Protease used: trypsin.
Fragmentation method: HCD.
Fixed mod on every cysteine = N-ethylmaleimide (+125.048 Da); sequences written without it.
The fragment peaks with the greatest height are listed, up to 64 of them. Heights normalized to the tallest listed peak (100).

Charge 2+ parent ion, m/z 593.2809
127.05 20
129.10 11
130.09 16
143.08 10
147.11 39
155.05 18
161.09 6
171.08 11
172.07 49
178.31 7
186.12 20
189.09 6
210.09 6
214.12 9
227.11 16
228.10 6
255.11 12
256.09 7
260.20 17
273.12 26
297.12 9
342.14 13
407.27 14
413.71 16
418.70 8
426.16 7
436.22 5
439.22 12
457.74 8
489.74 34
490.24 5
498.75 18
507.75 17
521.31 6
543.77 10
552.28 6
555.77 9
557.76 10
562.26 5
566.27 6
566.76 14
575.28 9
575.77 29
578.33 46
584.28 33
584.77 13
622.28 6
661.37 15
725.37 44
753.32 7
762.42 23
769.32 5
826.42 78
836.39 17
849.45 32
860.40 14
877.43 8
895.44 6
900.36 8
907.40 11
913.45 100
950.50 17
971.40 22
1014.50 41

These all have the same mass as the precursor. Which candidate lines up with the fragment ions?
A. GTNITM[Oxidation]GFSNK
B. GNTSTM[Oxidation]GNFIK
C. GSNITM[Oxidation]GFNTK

B, that is, GNTSTM[Oxidation]GNFIK. b and y ions that find a matching peak: 4 for A, 13 for B and 1 for C.

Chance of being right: 99%
Assignments: 129.10 is y1-18, 130.09 is y1-17, 147.11 is y1, 155.05 is b2-17, 161.09 is internal TS-28, 171.08 is internal TS-18, 172.07 is b2, 189.09 is internal TS, 255.11 is b3-18, 256.09 is b3-17, 260.20 is y2, 273.12 is b3, 342.14 is b4-18, 407.27 is y3, 413.71 is y7^2, 498.75 is y9-18^2, 507.75 is y9^2, 521.31 is y4, 555.77 is y10-18^2, 578.33 is y5, 584.28 is precursor-18^2, 584.77 is precursor-17^2, 661.37 is y6-64, 725.37 is y6, 762.42 is y7-64, 826.42 is y7, 849.45 is y8-64, 895.44 is y8-18, 913.45 is y8, 950.50 is y9-64, 1014.50 is y9